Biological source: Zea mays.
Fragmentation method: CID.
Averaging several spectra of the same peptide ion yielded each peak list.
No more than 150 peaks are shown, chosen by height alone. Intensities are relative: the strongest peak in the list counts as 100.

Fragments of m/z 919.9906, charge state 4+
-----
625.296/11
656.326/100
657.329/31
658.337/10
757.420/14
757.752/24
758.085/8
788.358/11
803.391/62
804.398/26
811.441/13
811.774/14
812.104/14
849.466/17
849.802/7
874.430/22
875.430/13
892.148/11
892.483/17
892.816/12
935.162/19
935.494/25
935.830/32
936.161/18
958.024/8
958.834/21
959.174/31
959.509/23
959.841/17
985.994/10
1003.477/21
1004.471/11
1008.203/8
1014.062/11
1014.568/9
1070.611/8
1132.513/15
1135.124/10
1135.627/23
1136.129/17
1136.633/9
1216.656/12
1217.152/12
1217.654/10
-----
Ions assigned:
mz,ion
656.326,y6
803.391,y7
874.430,y8
1003.477,y9
1132.513,y10
1014.062,b18 2+
1070.611,b19 2+
1135.124,b20 2+
1216.656,b21 2+
811.441,b21 3+
892.148,b23 3+
935.162,b24 3+
958.834,b25 3+
657.329,y6 isotope
658.337,y6 2nd isotope
804.398,y7 isotope
811.774,b21 3+ isotope
812.104,b21 3+ 2nd isotope
875.430,y8 isotope
892.483,b23 3+ isotope
892.816,b23 3+ 2nd isotope
935.494,b24 3+ isotope
935.830,b24 3+ 2nd isotope
936.161,b24 3+ 3rd isotope
959.174,b25 3+ isotope
959.509,b25 3+ 2nd isotope
959.841,b25 3+ 3rd isotope
1004.471,y9 isotope
1014.568,b18 2+ isotope
1135.627,b20 2+ isotope
1136.129,b20 2+ 2nd isotope
1136.633,b20 2+ 3rd isotope
1217.152,b21 2+ isotope
1217.654,b21 2+ 2nd isotope
Interpretation: KIPVLLHDGRPVC[Carbamidomethyl]ESLVILEYLEEAFPEASPR (90%)
Modifications: carbamidomethylation on C13
Chemical formula: C167H266N42O49S
Share of listed intensity explained: 86%